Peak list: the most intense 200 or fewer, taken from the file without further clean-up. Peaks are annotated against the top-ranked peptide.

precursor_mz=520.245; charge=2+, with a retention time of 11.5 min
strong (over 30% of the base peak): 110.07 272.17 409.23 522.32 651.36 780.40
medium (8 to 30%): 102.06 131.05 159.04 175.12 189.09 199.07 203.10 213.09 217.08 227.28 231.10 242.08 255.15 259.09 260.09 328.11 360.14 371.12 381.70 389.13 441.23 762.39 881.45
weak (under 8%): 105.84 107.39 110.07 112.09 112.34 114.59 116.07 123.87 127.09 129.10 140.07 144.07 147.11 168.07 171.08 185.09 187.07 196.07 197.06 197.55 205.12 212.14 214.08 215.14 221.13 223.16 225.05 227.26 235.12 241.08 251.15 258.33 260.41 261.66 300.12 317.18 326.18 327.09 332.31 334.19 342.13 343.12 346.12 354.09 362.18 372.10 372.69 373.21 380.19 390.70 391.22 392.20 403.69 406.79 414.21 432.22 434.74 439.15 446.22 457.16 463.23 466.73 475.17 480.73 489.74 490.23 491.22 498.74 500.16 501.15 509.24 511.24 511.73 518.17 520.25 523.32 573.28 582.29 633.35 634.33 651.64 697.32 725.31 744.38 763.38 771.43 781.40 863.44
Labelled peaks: 102.06 imm E | 110.07 imm H | 112.09 imm R-NH3 | 131.05 a1 | 159.04 b1 | 175.12 y1 | 203.10 TE-CO internal | 213.09 TE-H2O internal | 223.16 LH-CO internal | 231.10 TE internal | 235.12 HP internal | 241.08 EE-H2O internal | 242.08 b2-H2O | 251.15 LH internal | 255.15 y2-NH3 | 259.09 EE internal | 260.09 b2 | 261.66 y4++ | 272.17 y2 | 317.18 y5-H2O++ | 326.18 y5++ | 342.13 TEE-H2O internal | 360.14 TEE internal | 362.18 ELH-H2O internal | 371.12 b3-H2O | 380.19 ELH internal | 381.70 y6-H2O++ | 389.13 b3 | 390.70 y6++ | 391.22 y3-H2O | 392.20 y3-NH3 | 409.23 y3 | 432.22 y7-H2O++ | 441.23 y7++ | 500.16 b4-H2O | 509.24 EELH internal | 511.24 precursor-H2O++ | 511.73 precursor-NH3++ | 518.17 b4 | 520.25 precursor++ | 522.32 y4 | 523.32 y4 isotope | 633.35 y5-H2O | 634.33 y5-NH3 | 651.36 y5 | 762.39 y6-H2O | 763.38 y6-NH3 | 780.40 y6 | 781.40 y6 isotope | 863.44 y7-H2O | 881.45 y7
Top candidate: (+43.01)-DTEELHPR
Certainty: very likely, 90%
Lower-ranked matches: nothing close
Chemical formula: C42H66N14O17; Share of listed intensity explained: 78%; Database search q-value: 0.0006; Measured neutral mass: 1038.475 Da; Stretches of unproven order: none

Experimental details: The proteins had been digested by trypsin. Fragment ions were generated by HCD.